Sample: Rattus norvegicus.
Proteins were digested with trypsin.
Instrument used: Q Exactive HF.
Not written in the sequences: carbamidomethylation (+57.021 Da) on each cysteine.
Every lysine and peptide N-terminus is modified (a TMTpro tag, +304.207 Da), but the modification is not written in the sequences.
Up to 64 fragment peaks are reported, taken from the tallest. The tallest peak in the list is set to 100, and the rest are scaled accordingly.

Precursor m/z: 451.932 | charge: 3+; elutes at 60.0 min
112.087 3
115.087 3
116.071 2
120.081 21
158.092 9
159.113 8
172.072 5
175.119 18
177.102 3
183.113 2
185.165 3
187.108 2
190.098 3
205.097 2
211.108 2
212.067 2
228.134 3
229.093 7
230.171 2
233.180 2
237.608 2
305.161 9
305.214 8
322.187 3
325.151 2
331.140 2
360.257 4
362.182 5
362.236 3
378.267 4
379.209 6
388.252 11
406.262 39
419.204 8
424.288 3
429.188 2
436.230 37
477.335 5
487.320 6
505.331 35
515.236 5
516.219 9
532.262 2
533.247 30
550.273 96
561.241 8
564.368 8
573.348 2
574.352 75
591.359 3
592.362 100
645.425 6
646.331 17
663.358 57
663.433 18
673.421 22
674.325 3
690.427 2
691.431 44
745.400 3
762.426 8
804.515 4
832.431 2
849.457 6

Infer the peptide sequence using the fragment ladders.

The 3+ precursor ion, m/z 451.932, has neutral mass 1352.774 Da.

y ladder from the C-terminus, baseline water + proton = 19.018:
y1 175.119: +156.101 = R
y2 322.187: +147.068 = F
y3 379.209: +57.022 = G
y4 436.230: +57.021 = G
y5 550.273: +114.043 = N
y6 663.358: +113.085 = L/I
y7 762.426: +99.068 = V
y8 849.457: +87.031 = S
Interval from the last y ion to the full peptide (MH+): 504.32 = possibly L/I + S, or T + V, after taking off the terminal +304.21 (order not shown)

b-ion ladder, read starting at the N-terminus, from a single proton (1.007):
b1 406.262: +405.255 = T with the terminal +304.21
b2 505.331: +99.069 = V
b3 592.362: +87.031 = S
b4 691.431: +99.069 = V
b5 804.515: +113.084 = L/I

The match is the peptide TVSVLNGGFR. Its calculated mass is 1352.774 Da. The masses do not tell L from I, so that choice is not read from the ladders.

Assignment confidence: high, 99%
Peak assignments:
m/z 112.087: R-NH3 immonium
m/z 120.081: F immonium
m/z 158.092: y1-NH3
m/z 159.113: internal VS-CO
m/z 172.072: internal NG
m/z 175.119: y1
m/z 177.102: internal GF-CO
m/z 187.108: internal VS
m/z 205.097: internal GF
m/z 228.134: internal LN
m/z 229.093: internal NGG
m/z 305.161: y2-NH3
m/z 305.214: tag ion
m/z 322.187: y2
m/z 362.182: y3-NH3
m/z 378.267: a1
m/z 379.209: y3
m/z 406.262: b1
m/z 419.204: y4-NH3
m/z 436.230: y4
m/z 477.335: a2
m/z 487.320: b2-H2O
m/z 505.331: b2
m/z 533.247: y5-NH3
m/z 550.273: y5
m/z 564.368: a3
m/z 574.352: b3-H2O
m/z 592.362: b3
m/z 646.331: y6-NH3
m/z 663.358: y6
m/z 663.433: a4
m/z 673.421: b4-H2O
m/z 691.431: b4
m/z 745.400: y7-NH3
m/z 762.426: y7
m/z 804.515: b5
m/z 832.431: y8-NH3
m/z 849.457: y8